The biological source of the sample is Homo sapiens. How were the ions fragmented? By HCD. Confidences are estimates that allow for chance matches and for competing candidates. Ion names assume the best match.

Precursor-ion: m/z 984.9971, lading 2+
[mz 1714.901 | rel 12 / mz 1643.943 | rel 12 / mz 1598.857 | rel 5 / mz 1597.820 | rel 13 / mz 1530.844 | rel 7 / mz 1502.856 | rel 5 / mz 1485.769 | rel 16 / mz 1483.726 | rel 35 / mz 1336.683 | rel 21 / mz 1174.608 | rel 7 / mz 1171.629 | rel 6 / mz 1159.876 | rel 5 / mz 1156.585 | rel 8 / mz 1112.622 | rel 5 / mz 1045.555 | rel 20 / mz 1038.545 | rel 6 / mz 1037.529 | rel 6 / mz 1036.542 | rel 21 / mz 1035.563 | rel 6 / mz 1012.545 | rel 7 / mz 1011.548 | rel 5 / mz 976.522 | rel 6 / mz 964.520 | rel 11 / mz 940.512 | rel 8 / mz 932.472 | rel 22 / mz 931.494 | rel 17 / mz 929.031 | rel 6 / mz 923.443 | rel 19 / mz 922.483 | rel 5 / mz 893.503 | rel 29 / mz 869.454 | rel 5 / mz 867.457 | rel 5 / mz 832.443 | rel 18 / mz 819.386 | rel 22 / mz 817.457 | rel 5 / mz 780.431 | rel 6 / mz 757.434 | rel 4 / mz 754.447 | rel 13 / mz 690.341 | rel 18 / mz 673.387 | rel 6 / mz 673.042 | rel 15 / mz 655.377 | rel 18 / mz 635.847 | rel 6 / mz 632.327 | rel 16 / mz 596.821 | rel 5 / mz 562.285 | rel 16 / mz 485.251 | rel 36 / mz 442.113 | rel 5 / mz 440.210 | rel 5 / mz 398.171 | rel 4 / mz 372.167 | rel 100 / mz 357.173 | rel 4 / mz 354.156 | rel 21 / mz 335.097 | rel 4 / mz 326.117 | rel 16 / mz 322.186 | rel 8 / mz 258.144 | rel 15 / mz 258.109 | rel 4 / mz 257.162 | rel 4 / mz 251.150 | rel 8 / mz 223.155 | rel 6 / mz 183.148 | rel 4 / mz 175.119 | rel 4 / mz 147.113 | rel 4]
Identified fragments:
147.11,y1
223.16,HI-28 internal
251.15,HI internal
257.16,y2-18
258.11,EQ internal
258.14,y2-17
354.16,b3-18
372.17,b3
485.25,b4
562.29,y5
632.33,b5
690.34,y7
819.39,y8
867.46,y15^2
923.44,b7
932.47,y9
1036.54,b8
1045.56,y10
1156.59,y11-17
1336.68,y12
1483.73,y13
Putative peptide: SFHIFYQLIEGASAEQK with an M+1 precursor [0.90]
Chemical formula: C91H134N22O27
Monoisotopic mass: 1966.9789 Da
Explained intensity: 54%
Measured neutral mass: 1967.980 Da (M+1 peak)